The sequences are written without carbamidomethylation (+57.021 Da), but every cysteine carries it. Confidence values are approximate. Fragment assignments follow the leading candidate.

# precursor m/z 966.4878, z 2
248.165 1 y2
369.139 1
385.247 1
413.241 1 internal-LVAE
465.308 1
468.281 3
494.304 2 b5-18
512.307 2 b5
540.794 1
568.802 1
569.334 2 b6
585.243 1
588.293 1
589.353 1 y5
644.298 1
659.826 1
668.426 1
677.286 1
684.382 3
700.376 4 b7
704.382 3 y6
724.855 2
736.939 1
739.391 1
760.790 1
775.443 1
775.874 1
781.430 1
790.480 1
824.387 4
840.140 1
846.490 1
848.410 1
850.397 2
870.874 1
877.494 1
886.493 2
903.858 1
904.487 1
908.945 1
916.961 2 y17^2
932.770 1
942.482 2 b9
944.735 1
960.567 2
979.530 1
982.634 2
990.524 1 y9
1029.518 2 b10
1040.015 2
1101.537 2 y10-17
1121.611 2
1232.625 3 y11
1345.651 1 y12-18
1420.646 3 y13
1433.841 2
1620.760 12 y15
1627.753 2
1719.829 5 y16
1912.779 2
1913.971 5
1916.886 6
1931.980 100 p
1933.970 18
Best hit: VLVAEGMNQSQADEVITK
Match confidence: 99%
PTMs: none; Monoisotopic mass: 1930.9670 Da; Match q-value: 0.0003; Order taken from the database: A4-E5, N8-Q9, Q11-A12, E14-I16, T17-K18

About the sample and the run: The sample was obtained from Phytophthora nicotianae. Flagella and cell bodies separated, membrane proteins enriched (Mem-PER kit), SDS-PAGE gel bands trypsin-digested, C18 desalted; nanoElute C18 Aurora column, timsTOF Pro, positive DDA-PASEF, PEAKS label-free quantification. Conditions of this sample: material: zoospore flagella membrane fraction; time: zoospore stage; medium: V8 liquid medium, then 2% water agar for 7 days, zoospores released in water; extract: membrane-enriched (Mem-PER), SDS-PAGE gel band in-gel tryptic digest. Proteins were proteolysed with trypsin. The instrument used was timsTOF Pro.